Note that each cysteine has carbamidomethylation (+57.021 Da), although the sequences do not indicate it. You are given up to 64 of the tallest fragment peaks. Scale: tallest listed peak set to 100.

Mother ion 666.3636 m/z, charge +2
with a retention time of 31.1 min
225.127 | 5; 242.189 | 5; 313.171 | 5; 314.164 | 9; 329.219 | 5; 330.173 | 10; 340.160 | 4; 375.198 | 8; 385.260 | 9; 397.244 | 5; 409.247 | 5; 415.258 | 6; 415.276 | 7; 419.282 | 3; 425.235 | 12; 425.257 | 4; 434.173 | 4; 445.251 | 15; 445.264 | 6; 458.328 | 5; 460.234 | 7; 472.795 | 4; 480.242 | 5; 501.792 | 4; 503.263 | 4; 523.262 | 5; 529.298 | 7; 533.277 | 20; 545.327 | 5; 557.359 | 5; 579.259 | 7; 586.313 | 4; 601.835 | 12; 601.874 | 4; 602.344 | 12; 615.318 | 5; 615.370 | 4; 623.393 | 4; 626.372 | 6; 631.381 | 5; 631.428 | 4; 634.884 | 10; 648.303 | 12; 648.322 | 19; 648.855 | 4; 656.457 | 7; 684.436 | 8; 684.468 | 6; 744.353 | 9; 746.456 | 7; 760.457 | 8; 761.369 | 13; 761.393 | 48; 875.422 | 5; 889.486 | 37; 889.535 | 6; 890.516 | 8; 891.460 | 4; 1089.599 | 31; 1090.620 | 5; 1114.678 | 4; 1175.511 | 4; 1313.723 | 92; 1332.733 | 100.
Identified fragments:
y8	889.486
y10	1089.599
y5	533.277
y8++	445.251
y7	761.369
b4-H2O	425.235
y6	648.303
y11++	601.835
b3	330.173
y7-NH3	744.353
y3	375.198
b6	684.436
b2-H2O	225.127
int(SIK)	329.219
y9++	501.792
Rank 1: ELSIKLDSAEAR
Estimated probability: 99%
Formula: C56H98N16O21; Theoretical neutral mass: 1330.7092 Da; Bond coverage: 8 of 11; Residues whose order the peaks leave open: S8-A9, E10-R12

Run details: The biological material was derived from Arabidopsis thaliana. Recorded for this sample: material: seedlings; time: 10 days; extract: anti-GFP immunoprecipitation. The protease here was trypsin. Instrument = timsTOF Pro; fragmentation = CID.